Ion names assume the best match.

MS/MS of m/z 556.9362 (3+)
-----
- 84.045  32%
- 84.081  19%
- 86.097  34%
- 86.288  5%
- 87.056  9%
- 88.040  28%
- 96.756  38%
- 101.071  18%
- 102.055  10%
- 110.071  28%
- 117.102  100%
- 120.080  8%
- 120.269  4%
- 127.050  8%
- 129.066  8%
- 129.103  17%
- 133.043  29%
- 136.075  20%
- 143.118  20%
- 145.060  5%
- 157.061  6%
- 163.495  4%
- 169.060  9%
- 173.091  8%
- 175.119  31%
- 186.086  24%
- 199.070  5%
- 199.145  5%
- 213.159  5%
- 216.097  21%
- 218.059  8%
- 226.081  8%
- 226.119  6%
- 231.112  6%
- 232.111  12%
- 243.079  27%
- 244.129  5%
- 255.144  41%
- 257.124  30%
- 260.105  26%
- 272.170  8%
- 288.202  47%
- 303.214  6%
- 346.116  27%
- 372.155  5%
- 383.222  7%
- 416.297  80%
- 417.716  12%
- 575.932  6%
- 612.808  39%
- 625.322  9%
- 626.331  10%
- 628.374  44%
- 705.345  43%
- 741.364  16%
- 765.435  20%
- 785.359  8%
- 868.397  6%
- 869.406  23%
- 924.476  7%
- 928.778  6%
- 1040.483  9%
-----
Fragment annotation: 84.05 [immonium Q-NH3], 84.08 [immonium K-NH3], 86.10 [immonium L/I], 88.04 [immonium D], 101.07 [immonium Q], 110.07 [immonium H], 129.10 [y1-H2O], 133.04 [immonium C(cam)], 232.11 [a2], 257.12 [internal GQA], 260.11 [b2], 303.21 [y2], 346.12 [internal C(cam)GQ], 383.22 [y6 2+], 416.30 [y3], 612.81 [y10 2+], 628.37 [y5], 705.35 [y12 2+], 765.44 [y6], 785.36 [y13 2+], 1040.48 [y8]
Assignment: VC(cam)GQAIC(cam)DHPDIRK
Match confidence: confident, 99%
Formula: C68H113N23O22S2
Calculated monoisotopic mass: 1667.7872 Da
Backbone bonds with an ion: 8 of 13
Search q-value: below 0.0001
Protein: 10-formyltetrahydrofolate dehydrogenase (TRIADDRAFT_37496, B3RUH8)
Order not fixed by the main ion series: G3-Q4, A5-I6, C7-D8, P10-D11, R13-K14

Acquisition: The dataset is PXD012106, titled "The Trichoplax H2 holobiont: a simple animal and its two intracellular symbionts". The origin of the sample is Trichoplax sp. H2. The sample: material: whole animals. Cleaved with trypsin. The measurements used Q Exactive as the mass spectrometer and HCD for fragmentation.